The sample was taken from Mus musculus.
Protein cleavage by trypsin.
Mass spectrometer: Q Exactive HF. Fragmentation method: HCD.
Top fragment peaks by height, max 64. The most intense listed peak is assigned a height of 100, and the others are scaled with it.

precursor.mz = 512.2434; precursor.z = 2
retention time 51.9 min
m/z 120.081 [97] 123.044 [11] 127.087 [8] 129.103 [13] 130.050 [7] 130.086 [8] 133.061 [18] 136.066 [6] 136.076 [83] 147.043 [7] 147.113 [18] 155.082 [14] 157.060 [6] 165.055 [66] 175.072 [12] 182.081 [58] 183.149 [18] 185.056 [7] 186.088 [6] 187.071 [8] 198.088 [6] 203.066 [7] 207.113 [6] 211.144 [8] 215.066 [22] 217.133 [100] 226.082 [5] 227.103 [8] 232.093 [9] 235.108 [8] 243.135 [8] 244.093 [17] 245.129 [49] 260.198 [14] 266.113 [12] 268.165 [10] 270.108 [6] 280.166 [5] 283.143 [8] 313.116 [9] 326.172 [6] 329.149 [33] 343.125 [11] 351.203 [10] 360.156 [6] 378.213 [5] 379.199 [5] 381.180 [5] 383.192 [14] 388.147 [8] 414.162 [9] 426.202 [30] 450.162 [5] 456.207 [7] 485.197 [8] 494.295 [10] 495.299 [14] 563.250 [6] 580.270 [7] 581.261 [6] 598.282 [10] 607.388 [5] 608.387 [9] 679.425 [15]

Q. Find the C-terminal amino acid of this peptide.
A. The residue is tyrosine (Y).

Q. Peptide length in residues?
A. Residue count: 9.

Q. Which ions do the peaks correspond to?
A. 182.081 -> y1; 329.149 -> y2; 426.202 -> y3; 203.066 -> b2; 388.147 -> b4; 485.197 -> b5; 598.282 -> b6; 185.056 -> b2-H2O; 313.116 -> b3-H2O; 580.270 -> b6-H2O; 581.261 -> b6-NH3; 175.072 -> a2; 268.165 -> internal GPL; 283.143 -> internal QGP; 120.081 -> Imm-F; 136.076 -> Imm-Y

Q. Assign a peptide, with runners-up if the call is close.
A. DSQGPLPFY
Assignment confidence: 0.99